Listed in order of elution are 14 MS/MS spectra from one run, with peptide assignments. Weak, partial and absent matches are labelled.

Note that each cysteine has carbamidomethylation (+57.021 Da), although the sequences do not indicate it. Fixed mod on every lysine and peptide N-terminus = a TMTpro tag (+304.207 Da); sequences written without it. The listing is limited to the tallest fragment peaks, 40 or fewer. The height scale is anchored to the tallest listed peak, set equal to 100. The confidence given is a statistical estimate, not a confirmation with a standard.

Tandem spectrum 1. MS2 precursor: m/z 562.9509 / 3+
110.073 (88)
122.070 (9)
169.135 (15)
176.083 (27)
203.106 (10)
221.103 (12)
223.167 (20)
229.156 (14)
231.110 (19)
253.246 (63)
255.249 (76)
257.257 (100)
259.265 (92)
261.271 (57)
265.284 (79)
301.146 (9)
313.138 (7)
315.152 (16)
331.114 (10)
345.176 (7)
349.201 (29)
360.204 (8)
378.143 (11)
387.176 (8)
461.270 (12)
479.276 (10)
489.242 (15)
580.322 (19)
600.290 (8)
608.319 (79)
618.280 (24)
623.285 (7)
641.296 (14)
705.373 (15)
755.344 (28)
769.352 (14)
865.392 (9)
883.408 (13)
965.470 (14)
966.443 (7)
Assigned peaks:
mz,ion
360.204,y3 +ARN
489.242,y4 +E
618.280,y5 +E
755.344,y6 +H
883.408,y7 +Q
479.276,b2 +SS
608.319,b3 +E
705.373,b4 +P
865.392,y7-H2O
461.270,b2-H2O
580.322,a3
110.073,imm(H)
Match: SSEPVQHEEARN
Confidence: 0.99

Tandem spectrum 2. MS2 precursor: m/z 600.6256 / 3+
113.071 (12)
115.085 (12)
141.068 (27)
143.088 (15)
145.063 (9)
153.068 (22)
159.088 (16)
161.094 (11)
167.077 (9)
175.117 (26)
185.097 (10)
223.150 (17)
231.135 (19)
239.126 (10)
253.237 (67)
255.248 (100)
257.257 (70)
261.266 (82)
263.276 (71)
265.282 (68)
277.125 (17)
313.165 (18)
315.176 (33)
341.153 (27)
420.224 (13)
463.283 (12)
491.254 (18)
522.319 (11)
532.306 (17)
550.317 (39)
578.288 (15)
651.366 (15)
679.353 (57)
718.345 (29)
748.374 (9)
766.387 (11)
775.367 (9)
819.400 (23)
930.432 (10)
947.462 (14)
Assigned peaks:
mz,ion
175.117,y1 +R
420.224,y4 +TSG
491.254,y5 +A
578.288,y6 +S
718.345,y8 +GT(-h2o)
819.400,y9 +T
947.462,y10 +Q
463.283,b2 +TG
550.317,b3 +S
679.353,b4 +E
766.387,b5 +S
930.432,y10-NH3
532.306,b3-H2O
748.374,b5-H2O
522.319,a3
651.366,a4
Match: TGSESSQTGT(-h2o)SATSGR
Confidence: 0.80
Other candidates: TGSESSQT(-h2o)GTSATSGR (0.05); something unlisted (0.15)
Localization is not certain.

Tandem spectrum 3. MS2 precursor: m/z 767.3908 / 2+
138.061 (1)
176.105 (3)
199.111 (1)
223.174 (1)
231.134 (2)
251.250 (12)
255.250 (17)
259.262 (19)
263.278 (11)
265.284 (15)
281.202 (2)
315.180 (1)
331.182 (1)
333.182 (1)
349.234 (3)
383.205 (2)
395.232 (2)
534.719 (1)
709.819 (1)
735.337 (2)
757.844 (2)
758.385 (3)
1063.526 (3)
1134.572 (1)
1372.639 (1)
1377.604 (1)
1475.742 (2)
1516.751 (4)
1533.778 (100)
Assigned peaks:
mz,ion
1063.526,b7
1134.572,b8 +A
383.205,y3-NH3
758.385,prec-H2O++
1533.778,prec
Match: QTESSPEAPQR
Confidence: 0.60
Other candidates: something unlisted (0.40)

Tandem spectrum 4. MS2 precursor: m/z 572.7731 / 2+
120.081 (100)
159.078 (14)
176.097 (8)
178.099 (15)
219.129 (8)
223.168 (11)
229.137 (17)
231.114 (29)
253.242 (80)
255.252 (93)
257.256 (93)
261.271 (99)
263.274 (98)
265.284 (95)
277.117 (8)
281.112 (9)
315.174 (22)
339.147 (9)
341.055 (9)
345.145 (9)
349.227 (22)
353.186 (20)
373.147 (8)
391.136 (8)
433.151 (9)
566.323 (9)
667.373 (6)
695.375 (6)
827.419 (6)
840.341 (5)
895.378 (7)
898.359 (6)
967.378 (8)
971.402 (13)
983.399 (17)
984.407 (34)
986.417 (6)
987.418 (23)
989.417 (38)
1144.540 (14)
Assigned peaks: -
Match: none found

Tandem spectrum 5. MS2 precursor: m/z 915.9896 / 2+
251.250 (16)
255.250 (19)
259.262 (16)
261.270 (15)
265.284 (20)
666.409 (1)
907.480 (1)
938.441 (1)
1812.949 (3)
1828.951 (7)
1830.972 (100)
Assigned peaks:
mz,ion
666.409,y4
938.441,b7
907.480,prec-NH3++
1830.972,prec
Match: GSGSSEEQVSGAK
Confidence: 0.60
Other candidates: something unlisted (0.40)

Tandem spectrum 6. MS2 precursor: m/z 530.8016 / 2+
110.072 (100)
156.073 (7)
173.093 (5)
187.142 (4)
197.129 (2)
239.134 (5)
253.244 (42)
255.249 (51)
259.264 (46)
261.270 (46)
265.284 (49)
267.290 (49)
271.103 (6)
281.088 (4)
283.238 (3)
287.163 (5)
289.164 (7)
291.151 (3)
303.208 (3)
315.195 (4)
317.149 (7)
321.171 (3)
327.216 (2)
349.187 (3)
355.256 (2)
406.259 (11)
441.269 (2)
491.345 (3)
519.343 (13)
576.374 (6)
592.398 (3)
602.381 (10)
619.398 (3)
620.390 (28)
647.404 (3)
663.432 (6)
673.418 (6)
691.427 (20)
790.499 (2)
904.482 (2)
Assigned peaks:
mz,ion
271.103,y2 +HD
406.259,b1 +T
519.343,b2 +L
620.390,b3 +T
691.427,b4 +A
790.499,b5 +V
602.381,b3-H2O
673.418,b4-H2O
491.345,a2
592.398,a3
663.432,a4
110.072,imm(H)
Match: TLTAVHD
Confidence: 0.95

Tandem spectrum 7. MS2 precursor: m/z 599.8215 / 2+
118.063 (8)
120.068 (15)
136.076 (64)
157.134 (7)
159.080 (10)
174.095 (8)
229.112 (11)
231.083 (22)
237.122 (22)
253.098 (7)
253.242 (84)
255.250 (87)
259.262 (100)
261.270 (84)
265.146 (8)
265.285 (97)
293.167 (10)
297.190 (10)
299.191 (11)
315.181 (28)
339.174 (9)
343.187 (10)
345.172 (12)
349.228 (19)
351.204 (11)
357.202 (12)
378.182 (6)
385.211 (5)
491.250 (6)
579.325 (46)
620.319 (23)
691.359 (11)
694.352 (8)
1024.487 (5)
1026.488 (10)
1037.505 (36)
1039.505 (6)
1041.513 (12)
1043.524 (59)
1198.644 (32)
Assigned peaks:
mz,ion
579.325,y5
694.352,y6 +D
620.319,b3 +AED
691.359,b4 +A
378.182,y3-NH3
1198.644,prec
136.076,imm(Y)
Match: AEDAIYGR
Confidence: 0.60
Other candidates: something unlisted (0.40)

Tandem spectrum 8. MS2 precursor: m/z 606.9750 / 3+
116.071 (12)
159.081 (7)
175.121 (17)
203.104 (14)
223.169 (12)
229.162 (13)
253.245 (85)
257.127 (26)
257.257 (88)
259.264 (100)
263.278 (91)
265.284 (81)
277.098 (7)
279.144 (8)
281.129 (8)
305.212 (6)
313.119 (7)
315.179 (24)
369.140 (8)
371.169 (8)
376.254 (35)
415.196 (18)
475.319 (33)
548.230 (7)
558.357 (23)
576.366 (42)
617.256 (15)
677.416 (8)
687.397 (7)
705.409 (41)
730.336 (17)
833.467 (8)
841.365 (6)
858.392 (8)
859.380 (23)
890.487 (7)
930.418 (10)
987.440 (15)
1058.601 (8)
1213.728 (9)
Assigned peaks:
mz,ion
175.121,y1 +R
858.392,y7
376.254,b1 +A
475.319,b2 +V
576.366,b3 +T
705.409,b4 +E
833.467,b5 +Q
890.487,b6 +G
415.196,y3-H2O
617.256,y5-NH3
730.336,y6-NH3
841.365,y7-NH3
558.357,b3-H2O
687.397,b4-H2O
677.416,a4
305.212,whole tag
Match: AVTEQGAE(-h2o)LSNEER
Confidence: 0.65
Other candidates: AVTEQGAELSNEE(-h2o)R (0.10); AVTEQGAELSNE(-h2o)ER (0.10); AVTEQGAELS(-h2o)NEER (0.05)
Localization is not certain.

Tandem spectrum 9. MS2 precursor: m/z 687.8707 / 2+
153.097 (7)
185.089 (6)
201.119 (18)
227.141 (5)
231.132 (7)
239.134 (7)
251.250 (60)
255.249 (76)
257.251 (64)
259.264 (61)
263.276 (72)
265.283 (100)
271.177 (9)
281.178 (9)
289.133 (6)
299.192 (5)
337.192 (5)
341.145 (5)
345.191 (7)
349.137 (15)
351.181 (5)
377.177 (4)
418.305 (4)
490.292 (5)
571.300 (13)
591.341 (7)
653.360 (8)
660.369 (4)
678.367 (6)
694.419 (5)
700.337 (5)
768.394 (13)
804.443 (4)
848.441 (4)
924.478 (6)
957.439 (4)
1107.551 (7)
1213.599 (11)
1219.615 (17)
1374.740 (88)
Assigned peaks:
mz,ion
571.300,y5
700.337,y6 +E
957.439,y8 +QE
418.305,b1 +L
804.443,b4 +QEE
289.133,y2-NH3
1374.740,prec
Match: LQEEPAPMR
Confidence: 0.55
Other candidates: something unlisted (0.45)

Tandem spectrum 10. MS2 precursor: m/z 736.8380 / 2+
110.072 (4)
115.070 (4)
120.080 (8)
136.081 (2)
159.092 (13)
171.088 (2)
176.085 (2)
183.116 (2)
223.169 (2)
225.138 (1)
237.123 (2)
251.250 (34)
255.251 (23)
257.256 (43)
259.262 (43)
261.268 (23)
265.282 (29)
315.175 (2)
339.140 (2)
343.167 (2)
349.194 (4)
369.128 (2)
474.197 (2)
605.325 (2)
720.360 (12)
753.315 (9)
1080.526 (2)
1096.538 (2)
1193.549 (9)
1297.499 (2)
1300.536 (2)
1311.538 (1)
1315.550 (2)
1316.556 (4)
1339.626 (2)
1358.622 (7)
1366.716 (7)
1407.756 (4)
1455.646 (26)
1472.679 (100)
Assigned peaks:
mz,ion
753.315,y6
605.325,b3 +GGW
720.360,b4 +D
1193.549,b8
1472.679,prec
120.080,imm(F)
159.092,imm(W)
Match: GGWDSRDDFN
Confidence: 0.30
Other candidates: something unlisted (0.70)

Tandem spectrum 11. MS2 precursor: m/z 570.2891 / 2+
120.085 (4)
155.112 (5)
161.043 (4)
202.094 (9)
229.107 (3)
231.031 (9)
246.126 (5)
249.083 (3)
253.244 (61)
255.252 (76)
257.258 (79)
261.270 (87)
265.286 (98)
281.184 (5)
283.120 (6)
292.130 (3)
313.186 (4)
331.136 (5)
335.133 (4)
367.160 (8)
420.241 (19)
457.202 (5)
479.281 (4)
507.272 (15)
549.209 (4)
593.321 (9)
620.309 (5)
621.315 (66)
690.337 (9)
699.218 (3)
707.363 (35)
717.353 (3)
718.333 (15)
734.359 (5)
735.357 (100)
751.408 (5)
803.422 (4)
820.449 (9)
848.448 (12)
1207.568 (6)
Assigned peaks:
mz,ion
292.130,y2 +CL
420.241,b1 +D
507.272,b2 +S
621.315,b3 +N
735.357,b4 +N
848.448,b5 +L
717.353,b4-H2O
718.333,b4-NH3
479.281,a2
593.321,a3
707.363,a4
820.449,a5
Match: DSNNLCL
Confidence: 0.95

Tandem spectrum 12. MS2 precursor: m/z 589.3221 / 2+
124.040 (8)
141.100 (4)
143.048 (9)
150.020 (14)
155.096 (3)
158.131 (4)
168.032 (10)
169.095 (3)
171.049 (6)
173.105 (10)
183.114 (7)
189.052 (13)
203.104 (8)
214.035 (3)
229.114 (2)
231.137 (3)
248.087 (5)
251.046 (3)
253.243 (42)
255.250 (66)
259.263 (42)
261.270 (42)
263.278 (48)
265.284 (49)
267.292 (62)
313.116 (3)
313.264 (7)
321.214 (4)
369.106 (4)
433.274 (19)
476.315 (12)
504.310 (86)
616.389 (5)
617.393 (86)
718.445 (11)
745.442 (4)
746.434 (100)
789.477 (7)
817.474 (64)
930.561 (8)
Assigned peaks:
mz,ion
248.087,y2 +ND
433.274,b2 +GA
504.310,b3 +A
617.393,b4 +I
746.434,b5 +E
817.474,b6 +A
930.561,b7 +L
476.315,a3
718.445,a5
789.477,a6
Match: GAAIEALND
Confidence: 0.98

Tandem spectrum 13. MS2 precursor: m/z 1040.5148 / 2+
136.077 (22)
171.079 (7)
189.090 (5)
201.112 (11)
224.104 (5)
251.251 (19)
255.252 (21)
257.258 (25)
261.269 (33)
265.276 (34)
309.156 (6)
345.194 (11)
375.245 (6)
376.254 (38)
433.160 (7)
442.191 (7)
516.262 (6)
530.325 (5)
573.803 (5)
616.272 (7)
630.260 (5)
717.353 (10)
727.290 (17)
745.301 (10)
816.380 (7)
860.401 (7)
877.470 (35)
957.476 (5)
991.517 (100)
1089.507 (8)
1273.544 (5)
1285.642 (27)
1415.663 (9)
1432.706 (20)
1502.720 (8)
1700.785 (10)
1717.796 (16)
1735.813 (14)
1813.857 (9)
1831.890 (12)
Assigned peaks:
mz,ion
1089.507,y11
376.254,b1 +A
530.325,b3 +PG
877.470,b6 +PSY
991.517,b7 +N
1432.706,b12
1735.813,b15 +SES
1285.642,b11-H2O
1502.720,b13-NH3
1717.796,b15-H2O
433.160,internal ESES
442.191,internal PGSAE
616.272,internal PGPSYN
136.077,imm(Y)
Match: APGPSYNPGSAESESLVN
Confidence: 0.80
Other candidates: something unlisted (0.20)

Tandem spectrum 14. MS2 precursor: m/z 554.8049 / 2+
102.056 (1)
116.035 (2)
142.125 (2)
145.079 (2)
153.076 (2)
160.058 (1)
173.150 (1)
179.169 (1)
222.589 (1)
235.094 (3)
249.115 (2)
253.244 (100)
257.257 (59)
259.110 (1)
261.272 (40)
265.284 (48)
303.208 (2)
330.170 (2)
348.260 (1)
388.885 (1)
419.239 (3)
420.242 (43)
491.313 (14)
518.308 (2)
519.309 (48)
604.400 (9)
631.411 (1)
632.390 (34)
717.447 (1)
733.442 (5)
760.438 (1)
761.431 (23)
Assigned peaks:
mz,ion
235.094,y2 +TD
420.242,b1 +D
519.309,b2 +V
632.390,b3 +I
761.431,b4 +E
116.035,y1-H2O
330.170,y3-H2O
491.313,a2
604.400,a3
733.442,a4
102.056,imm(E)
Match: DVIELTD
Confidence: 0.45
Other candidates: DVLELTD (0.45)
Mass alone cannot separate the I and L versions.

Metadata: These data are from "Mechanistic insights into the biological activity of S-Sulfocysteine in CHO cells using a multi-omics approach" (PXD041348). The specimen is from Cricetulus griseus. The sample: run type: fraction series; strain: CHO-K1 GS; material: cells; extract: tryptic peptides, high pH reversed-phase fraction; fraction: fraction 1. The proteins were cleaved with trypsin. MS used: timsTOF Pro.